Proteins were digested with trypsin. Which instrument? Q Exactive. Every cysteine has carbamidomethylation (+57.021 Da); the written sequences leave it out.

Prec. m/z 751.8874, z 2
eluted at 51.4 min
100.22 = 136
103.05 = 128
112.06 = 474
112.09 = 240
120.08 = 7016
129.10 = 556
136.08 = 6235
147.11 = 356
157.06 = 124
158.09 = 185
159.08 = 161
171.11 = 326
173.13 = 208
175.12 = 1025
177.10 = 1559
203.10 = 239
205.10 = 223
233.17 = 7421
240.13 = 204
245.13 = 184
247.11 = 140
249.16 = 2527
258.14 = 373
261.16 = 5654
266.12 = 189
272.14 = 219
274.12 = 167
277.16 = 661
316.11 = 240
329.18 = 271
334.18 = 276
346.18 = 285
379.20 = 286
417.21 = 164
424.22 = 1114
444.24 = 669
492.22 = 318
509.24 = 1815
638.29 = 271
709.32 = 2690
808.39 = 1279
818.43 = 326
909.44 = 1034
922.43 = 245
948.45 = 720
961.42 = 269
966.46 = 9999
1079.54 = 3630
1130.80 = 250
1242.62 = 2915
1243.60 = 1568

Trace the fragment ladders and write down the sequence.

The neutral mass is 1501.760 Da for the 2+ precursor at m/z 751.8874.

y series | from C-terminus | start H2O + H+ (19.018):
y1 175.12: +156.10 = R
y3 346.18: +171.06 = a gap (could be G + N, in either order)
y4 509.24: +163.06 = Y
y5 638.29: +129.05 = E
y6 709.32: +71.03 = A
y7 808.39: +99.07 = V
y8 909.44: +101.05 = T
y9 966.46: +57.02 = G
y10 1079.54: +113.08 = L/I
y11 1242.62: +163.08 = Y
Between the last y ion and the whole peptide (MH+): 260.15 = a gap (could be F + L/I, in either order)

b-ion ladder, read starting at the N-terminus, from a single proton (1.007):
b2 261.16: +260.15 = a gap (could be F + L/I, in either order)
b3 424.22: +163.06 = Y

Combined: <260.15>YLGTVAEY<171.06>R. These steps give only the mass of each gap. Leu and Ile weigh the same, so both are written L.

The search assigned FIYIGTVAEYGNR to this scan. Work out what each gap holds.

260.15: FI, 260.152 by calculation
171.06: GN, 171.064 by calculation
Its calculated mass is 1501.757 Da, and the precursor gives 1501.760.

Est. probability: 99%
Interpreted peaks:
- y9, 966.46
- a2, 233.17
- Imm-F, 120.08
- Imm-Y, 136.08
- b2, 261.16
- y10, 1079.54
- y11, 1242.62
- y6, 709.32
- IY-CO internal, 249.16
- y4, 509.24
- y7, 808.39
- b3, 424.22
- y8, 909.44
- y1, 175.12
- y9-H2O, 948.45
- IY internal, 277.16
- GTV internal, 258.14
- IG internal, 171.11
- y4-NH3, 492.22
- y3, 346.18
- YIG internal, 334.18
- y5, 638.29
- Imm-R-NH3, 112.09
- y2-NH3, 272.14
- GTV-H2O internal, 240.13
- y1-NH3, 158.09
- GT internal, 159.08